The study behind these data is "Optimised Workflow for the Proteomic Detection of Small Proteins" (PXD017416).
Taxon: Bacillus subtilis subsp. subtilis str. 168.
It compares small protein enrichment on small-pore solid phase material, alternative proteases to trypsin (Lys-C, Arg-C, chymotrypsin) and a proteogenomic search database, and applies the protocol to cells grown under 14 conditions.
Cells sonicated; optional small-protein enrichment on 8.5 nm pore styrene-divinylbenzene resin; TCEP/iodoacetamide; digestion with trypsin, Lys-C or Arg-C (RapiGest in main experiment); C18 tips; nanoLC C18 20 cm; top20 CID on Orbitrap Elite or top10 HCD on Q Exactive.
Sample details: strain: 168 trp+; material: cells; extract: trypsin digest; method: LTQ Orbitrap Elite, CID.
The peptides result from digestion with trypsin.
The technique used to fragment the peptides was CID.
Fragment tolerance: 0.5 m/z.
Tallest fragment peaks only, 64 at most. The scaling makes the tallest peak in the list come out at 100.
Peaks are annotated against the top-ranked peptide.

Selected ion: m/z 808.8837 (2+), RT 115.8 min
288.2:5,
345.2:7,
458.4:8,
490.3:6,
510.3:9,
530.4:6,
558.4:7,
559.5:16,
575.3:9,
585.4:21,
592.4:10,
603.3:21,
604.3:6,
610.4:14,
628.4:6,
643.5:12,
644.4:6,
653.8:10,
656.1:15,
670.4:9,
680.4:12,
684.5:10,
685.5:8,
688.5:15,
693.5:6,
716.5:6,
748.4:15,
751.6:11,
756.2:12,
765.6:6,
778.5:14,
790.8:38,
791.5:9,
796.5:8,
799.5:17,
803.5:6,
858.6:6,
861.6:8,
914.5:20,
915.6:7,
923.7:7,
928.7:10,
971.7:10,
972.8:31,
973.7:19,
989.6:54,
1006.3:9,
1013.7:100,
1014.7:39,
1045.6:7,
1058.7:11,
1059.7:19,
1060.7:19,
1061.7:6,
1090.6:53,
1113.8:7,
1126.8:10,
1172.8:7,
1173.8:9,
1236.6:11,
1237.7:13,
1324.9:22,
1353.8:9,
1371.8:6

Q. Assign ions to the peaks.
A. 345.2 [y(3) +VAR], 458.4 [y(4) +L], 559.5 [y(5) +T], 688.5 [y(6) +E], 803.5 [y(7) +D], 989.6 [y(8) +W], 1090.6 [y(9) +T], 1237.7 [y(10) +F], 1324.9 [y(11) +S], 628.4 [b(5)], 1371.8 [b(11)], 610.4 [b(5)-H2O], 796.5 [b(6)-H2O]

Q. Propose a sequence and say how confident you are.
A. EYSFTWDETLVAR
P(correct): 0.99

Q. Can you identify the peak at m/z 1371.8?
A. That peak, m/z 1371.8, is b(11): the first 11 residues (EYSFTWDETLV), charge 1+.

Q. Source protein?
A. Surfactin synthase subunit 2 (srfAB, Q04747), residues 227 to 239.

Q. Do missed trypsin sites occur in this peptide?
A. No.